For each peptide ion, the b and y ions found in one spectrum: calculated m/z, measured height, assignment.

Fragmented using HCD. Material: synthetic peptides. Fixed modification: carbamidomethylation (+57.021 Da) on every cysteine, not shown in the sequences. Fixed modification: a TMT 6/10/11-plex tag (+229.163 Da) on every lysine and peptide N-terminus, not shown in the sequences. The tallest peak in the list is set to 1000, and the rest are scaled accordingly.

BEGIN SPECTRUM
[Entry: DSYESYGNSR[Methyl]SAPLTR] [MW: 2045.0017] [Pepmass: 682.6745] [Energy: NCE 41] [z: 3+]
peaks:
175.119	1000 = y1
243.655	30 = y4²⁺
276.167	90 = y2
345.197	940 = b1
389.251	30 = y3
432.229	700 = b2
451.264	80 = y8²⁺
486.303	290 = y4
557.341	140 = y5
595.292	740 = b3
644.373	280 = y6
661.844	170 = y12²⁺
701.825	20 = b10²⁺
724.335	1000 = b4
745.341	40 = b11²⁺
780.860	30 = b12²⁺
811.367	280 = b5
829.386	30 = b13²⁺
851.413	50 = y15²⁺
936.452	100 = b15²⁺
974.430	100 = b6
1031.452	50 = b7
1232.527	30 = b9
END SPECTRUM

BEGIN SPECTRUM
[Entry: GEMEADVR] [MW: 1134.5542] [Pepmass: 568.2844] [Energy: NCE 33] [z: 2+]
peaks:
175.119	250 = y1
274.187	920 = y2
416.234	70 = b2
460.251	30 = y4
547.275	40 = b3
676.317	160 = b4
720.334	40 = y6
747.354	40 = b5
862.381	1000 = b6
961.450	80 = b7
END SPECTRUM

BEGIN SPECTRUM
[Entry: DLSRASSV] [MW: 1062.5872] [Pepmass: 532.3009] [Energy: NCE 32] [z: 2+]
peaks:
118.086	222 = y1
205.118	778 = y2
292.150	167 = y3
345.197	833 = b1
351.211	889 = b4²⁺
386.729	167 = b5²⁺
430.245	333 = b6²⁺
458.281	278 = b2
473.761	778 = b7²⁺
545.313	278 = b3
606.321	222 = y6
719.405	1000 = y7
END SPECTRUM

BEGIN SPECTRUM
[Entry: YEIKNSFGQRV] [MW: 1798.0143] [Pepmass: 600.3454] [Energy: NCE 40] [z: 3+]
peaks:
118.086	222 = y1
274.187	278 = y2
393.234	500 = b1
459.267	167 = y4
496.813	611 = b4²⁺
522.276	889 = b2
553.834	611 = b5²⁺
582.838	111 = y8²⁺
597.350	1000 = b6²⁺
606.336	167 = y5
635.360	333 = b3
639.380	333 = y9²⁺
670.884	444 = b7²⁺
693.368	278 = y6
699.395	667 = b8²⁺
703.901	278 = y10²⁺
763.424	833 = b9²⁺
807.411	278 = y7
END SPECTRUM

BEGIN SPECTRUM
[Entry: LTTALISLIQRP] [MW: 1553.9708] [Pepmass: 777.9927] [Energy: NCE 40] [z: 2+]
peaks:
116.071	110 = y1
272.172	80 = y2
343.254	510 = b1
400.230	60 = y3
444.302	230 = b2
513.314	50 = y4
545.350	220 = b3
616.387	570 = b4
626.398	60 = y5
713.430	150 = y6
720.461	140 = b11²⁺
729.471	1000 = b5
826.515	140 = y7
842.555	280 = b6
929.587	280 = b7
939.599	100 = y8
1010.636	140 = y9
1042.671	70 = b8
1111.683	180 = y10
1155.755	60 = b9
1212.731	340 = y11
END SPECTRUM

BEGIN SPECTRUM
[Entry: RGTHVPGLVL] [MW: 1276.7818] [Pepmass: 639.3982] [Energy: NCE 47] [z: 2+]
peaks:
132.102	99 = y1
231.170	198 = y2
344.254	309 = y3
367.732	25 = y7²⁺
386.271	272 = b1
390.738	703 = b5²⁺
439.264	247 = b6²⁺
443.293	74 = b2
467.775	679 = b7²⁺
498.329	37 = y5
524.317	37 = b8²⁺
544.340	272 = b3
681.399	1000 = b4
734.456	49 = y7
780.468	321 = b5
934.542	74 = b7
END SPECTRUM

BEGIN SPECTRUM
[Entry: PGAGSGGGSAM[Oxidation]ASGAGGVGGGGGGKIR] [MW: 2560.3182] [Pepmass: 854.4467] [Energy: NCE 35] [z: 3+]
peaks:
175.119	210 = y1
288.203	40 = y2
327.223	10 = b1
380.256	20 = y5²⁺
384.244	70 = b2
408.766	40 = y6²⁺
437.277	40 = y7²⁺
455.282	200 = b3
465.788	90 = y8²⁺
494.298	220 = y9²⁺
512.303	100 = b4
543.833	120 = y10²⁺
572.343	180 = y11²⁺
599.335	110 = b5
600.854	300 = y12²⁺
636.373	140 = y13²⁺
656.357	110 = b6
664.883	310 = y14²⁺
708.399	280 = y15²⁺
713.378	120 = b7
743.918	180 = y16²⁺
759.504	30 = y5
770.399	180 = b8
816.525	60 = y6
817.436	40 = y17²⁺
852.954	20 = y18²⁺
857.431	310 = b9
873.547	110 = y7
928.469	600 = b10
930.568	200 = y8
953.492	20 = y21²⁺
982.003	40 = y22²⁺
987.590	1000 = y9
1025.519	20 = y23²⁺
1054.029	90 = y24²⁺
1075.504	150 = b11
1086.658	170 = y10
1089.548	30 = y25²⁺
1118.058	40 = y26²⁺
1137.568	40 = b25²⁺
1143.680	210 = y11
1146.541	90 = b12
1194.110	80 = b26²⁺
1200.701	570 = y12
1233.573	70 = b13
1271.738	140 = y13
1290.595	30 = b14
1328.760	290 = y14
1361.632	50 = b15
1415.792	240 = y15
1486.829	100 = y16
END SPECTRUM

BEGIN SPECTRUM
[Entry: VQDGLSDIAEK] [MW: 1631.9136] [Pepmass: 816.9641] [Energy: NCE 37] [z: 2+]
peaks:
329.239	630 = b1
376.276	810 = y1
457.297	270 = b2
505.318	320 = y2
572.324	1000 = b3
576.355	440 = y3
629.346	270 = b4
689.440	510 = y4
742.430	210 = b5
804.466	140 = y5
829.462	90 = b6
891.498	210 = y6
944.489	820 = b7
1004.583	50 = y7
1057.573	200 = b8
1061.604	390 = y8
1128.610	120 = b9
1176.631	120 = y9
1257.652	130 = b10
1304.690	110 = y10
END SPECTRUM

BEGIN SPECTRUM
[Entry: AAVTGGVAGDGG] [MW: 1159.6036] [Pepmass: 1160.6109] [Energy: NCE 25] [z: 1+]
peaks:
301.207	110 = b1
372.244	180 = b2
376.146	30 = y5
471.313	520 = b3
475.215	10 = y6
572.361	390 = b4
589.258	20 = y8
629.382	170 = b5
686.403	220 = b6
690.305	80 = y9
785.472	660 = b7
789.374	30 = y10
856.509	530 = b8
860.411	60 = y11
913.530	170 = b9
1028.557	1000 = b10
1085.579	100 = b11
END SPECTRUM